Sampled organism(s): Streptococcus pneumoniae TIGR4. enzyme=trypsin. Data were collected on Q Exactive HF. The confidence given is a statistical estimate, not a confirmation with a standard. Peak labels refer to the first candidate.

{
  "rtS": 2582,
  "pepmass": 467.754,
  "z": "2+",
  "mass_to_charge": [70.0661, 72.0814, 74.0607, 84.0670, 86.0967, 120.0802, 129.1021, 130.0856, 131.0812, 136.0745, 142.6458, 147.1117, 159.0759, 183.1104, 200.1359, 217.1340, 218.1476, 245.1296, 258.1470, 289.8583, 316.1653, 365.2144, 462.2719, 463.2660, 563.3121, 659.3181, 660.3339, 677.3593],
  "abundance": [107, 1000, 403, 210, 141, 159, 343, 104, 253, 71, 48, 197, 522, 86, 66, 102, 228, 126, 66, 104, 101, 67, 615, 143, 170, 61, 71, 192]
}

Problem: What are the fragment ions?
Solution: 147.1117 y1 +K; 218.1476 y2 +A; 365.2144 y3 +F; 462.2719 y4 +P; 563.3121 y5 +T; 677.3593 y6 +N; 159.0759 b2 +TG; 258.1470 b3 +V; 129.1021 y1-H2O; 130.0856 y1-NH3; 660.3339 y6-NH3; 74.0607 a1; 131.0812 a2; 316.1653 internal PFA; 70.0661 imm P; 72.0814 imm V; 120.0802 imm F

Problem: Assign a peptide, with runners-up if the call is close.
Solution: TGVNTPFAK (0.99)

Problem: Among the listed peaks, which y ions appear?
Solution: y1, y2, y3, y4, y5 and y6.

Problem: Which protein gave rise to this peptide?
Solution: 3-dehydroquinate synthase (aroB, Q97Q56), residues 143 to 151.

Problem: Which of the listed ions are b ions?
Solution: b2 and b3.

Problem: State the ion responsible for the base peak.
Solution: Peak m/z 72.0814 -> imm V: the immonium ion of valine.